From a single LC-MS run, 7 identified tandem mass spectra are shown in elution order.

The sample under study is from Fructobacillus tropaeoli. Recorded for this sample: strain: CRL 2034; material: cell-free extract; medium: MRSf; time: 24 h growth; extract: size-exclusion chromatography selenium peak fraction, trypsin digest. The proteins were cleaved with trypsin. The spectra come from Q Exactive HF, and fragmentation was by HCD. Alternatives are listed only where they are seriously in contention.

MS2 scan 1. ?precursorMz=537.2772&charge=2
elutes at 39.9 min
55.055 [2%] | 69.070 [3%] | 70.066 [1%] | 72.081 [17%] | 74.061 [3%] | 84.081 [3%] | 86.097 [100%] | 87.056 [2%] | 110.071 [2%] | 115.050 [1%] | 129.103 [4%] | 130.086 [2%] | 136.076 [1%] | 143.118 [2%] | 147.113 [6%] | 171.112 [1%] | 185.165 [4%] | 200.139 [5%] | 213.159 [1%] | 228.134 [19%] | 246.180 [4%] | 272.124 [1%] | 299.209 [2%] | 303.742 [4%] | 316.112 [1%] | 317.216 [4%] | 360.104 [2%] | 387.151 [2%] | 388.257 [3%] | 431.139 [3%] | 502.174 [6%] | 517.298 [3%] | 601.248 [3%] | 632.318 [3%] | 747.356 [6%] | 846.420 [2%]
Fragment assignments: y1 (147.113); y2 (246.180); y3 (317.216); y4 (388.257); y5 (517.298); y6 (632.318); y7 (747.356); y8 (846.420); b2 (115.050); b3 (228.134); y1-H2O (129.103); y1-NH3 (130.086); y3-H2O (299.209); a2 (87.056); a3 (200.139); internal-GI-CO (143.118); internal-GI (171.112); internal-IV-CO (185.165); internal-IV (213.159); internal-EAA (272.124); internal-DEA (316.112); internal-DDE (360.104); internal-DEAA (387.151); internal-DDEA (431.139); V immonium (72.081); K-NH3 immonium (84.081); L/I immonium (86.097)
Peptide call: GGIVDDEAAVK - 0.99

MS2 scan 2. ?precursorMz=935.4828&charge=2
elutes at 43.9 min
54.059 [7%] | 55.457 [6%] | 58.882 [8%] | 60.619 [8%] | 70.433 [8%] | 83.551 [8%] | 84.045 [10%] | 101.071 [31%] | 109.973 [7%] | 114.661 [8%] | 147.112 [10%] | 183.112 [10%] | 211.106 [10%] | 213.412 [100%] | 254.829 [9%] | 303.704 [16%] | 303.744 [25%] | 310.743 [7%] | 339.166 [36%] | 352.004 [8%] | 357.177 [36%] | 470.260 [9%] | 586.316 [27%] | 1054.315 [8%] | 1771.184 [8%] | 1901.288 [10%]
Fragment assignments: y1 (147.112); y5 (586.316); b3 (357.177); b4 (470.260); b2-H2O (211.106); b3-H2O (339.166); E-H2O immonium (84.045); Q immonium (101.071)
Peptide call: EVQLASEDLNGKPDNIK - 0.90

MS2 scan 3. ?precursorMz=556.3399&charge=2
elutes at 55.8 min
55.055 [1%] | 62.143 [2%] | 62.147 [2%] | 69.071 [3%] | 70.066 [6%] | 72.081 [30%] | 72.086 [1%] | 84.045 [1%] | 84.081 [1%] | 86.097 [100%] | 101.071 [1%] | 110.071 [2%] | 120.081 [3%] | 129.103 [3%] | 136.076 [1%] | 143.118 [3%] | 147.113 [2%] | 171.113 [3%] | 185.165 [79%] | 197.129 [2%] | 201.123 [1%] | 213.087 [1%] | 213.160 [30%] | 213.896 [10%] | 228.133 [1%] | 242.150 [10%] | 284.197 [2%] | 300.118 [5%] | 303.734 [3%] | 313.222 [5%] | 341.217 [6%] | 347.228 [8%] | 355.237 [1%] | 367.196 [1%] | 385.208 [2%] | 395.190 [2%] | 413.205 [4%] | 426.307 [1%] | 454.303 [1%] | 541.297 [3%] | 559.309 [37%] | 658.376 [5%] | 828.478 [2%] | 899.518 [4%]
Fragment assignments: y1 (147.113); y3 (347.228); y5 (559.309); y6 (658.376); y8 (828.478); y9 (899.518); b2 (213.160); b3 (284.197); b4 (341.217); b5 (454.303); y1-H2O (129.103); y5-H2O (541.297); a2 (185.165); a4 (313.222); a5 (426.307); internal-VA-CO (143.118); internal-VA (171.113); internal-VP (197.129); internal-SL (201.123); internal-PD (213.087); internal-VAG (228.133); internal-AGL (242.150); internal-PDS (300.118); internal-PDSL (413.205); P immonium (70.066); V immonium (72.081); K-NH3 immonium (84.081); L/I immonium (86.097)
Peptide call: IVAGLVPDSLK - 0.99

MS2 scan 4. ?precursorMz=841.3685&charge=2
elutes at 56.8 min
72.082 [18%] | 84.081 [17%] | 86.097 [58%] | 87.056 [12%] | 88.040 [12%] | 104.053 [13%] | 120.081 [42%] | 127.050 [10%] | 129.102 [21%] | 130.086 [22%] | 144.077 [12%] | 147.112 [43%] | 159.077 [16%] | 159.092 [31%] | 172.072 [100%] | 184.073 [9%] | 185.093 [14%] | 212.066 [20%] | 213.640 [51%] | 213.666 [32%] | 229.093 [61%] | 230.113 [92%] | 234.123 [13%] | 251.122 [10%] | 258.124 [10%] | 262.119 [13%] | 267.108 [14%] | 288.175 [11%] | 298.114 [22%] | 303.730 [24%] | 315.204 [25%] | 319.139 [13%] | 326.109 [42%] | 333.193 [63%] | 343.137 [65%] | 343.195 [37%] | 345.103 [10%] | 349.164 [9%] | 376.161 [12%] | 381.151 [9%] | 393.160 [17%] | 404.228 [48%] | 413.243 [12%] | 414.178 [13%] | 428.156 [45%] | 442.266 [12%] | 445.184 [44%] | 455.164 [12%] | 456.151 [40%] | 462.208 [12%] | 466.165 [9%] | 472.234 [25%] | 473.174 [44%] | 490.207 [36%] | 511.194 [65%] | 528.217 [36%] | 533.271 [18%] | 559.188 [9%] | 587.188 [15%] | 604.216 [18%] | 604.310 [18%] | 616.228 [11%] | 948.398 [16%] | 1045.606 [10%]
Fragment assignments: y1 (147.112); y2 (333.193); y3 (404.228); y4 (533.271); y5 (604.310); y9 (948.398); b2 (172.072); b3 (229.093); b4 (343.137); b5 (490.207); y1-H2O (129.102); y1-NH3 (130.086); b3-NH3 (212.066); b4-NH3 (326.109); b5-NH3 (473.174); b6-NH3 (604.216); a1 (87.056); a2 (144.077); a5 (462.208); internal-NF-CO (234.123); internal-AW (258.124); internal-NF (262.119); internal-GNF (319.139); internal-GGDD (345.103); internal-GGNF (376.161); internal-NFM (393.160); K-NH3 immonium (84.081); L/I immonium (86.097); D immonium (88.040); M immonium (104.053); F immonium (120.081); W immonium (159.092)
Peptide call: NGGNFMIGGDDAEAWK - 0.99

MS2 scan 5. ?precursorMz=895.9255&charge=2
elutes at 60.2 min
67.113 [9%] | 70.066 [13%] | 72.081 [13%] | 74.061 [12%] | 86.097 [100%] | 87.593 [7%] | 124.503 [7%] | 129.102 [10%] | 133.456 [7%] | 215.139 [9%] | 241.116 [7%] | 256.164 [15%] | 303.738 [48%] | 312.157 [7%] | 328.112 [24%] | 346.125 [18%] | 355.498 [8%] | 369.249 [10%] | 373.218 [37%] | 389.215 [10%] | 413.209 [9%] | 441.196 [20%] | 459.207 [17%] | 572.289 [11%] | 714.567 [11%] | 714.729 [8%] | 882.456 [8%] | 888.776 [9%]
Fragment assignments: y3 (373.218); b3 (346.125); b4 (459.207); b5 (572.289); b3-H2O (328.112); b4-H2O (441.196); internal-TL (215.139); P immonium (70.066); T immonium (74.061); L/I immonium (86.097)
Peptide call: EDTLLINNMMQDPTR - 0.90

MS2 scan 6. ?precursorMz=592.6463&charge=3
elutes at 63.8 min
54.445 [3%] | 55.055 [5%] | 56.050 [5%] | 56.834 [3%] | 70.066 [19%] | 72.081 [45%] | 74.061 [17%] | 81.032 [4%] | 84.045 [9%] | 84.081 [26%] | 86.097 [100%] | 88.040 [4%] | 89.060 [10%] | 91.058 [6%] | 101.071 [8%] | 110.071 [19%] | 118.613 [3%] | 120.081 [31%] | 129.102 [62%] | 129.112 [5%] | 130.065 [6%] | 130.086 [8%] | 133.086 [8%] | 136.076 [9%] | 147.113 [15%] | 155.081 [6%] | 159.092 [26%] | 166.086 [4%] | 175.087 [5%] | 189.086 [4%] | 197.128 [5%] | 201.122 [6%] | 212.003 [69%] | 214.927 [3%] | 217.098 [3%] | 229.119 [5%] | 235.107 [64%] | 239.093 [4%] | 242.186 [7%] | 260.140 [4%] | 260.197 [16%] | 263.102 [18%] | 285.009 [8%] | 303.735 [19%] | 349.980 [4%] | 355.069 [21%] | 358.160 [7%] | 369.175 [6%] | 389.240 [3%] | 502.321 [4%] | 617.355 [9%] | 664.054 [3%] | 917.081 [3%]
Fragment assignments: y1 (147.113); y1^2 (74.061); y2 (260.197); y3 (389.240); y4 (502.321); y5 (617.355); b2 (263.102); y1-H2O (129.102); y1-NH3 (130.086); y2-H2O (242.186); a1 (88.040); a2 (235.107); internal-PG (155.081); internal-DI-CO (201.122); internal-DI (229.119); internal-DIE (358.160); internal-PGVD (369.175); P immonium (70.066); V immonium (72.081); E-H2O immonium (84.045); K-NH3 immonium (84.081); L/I immonium (86.097); F immonium (120.081); W immonium (159.092)
Peptide call: DFIKPGVDTWDIELK - 0.90

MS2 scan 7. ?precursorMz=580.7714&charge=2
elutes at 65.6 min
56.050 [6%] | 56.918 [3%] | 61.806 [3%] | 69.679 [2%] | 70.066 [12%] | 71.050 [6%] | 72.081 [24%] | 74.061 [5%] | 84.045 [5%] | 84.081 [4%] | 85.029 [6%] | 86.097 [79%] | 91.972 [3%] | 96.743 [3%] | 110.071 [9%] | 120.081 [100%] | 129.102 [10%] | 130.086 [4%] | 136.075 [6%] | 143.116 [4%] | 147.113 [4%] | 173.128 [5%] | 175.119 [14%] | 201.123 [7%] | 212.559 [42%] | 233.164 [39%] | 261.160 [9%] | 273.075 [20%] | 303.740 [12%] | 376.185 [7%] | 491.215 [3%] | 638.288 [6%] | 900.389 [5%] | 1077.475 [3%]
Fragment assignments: y1 (175.119); y4 (491.215); y5 (638.288); y7 (900.389); b2 (261.160); b3 (376.185); a2 (233.164); L/I immonium (86.097); F immonium (120.081)
Peptide call: FLDFFNSDR - 0.99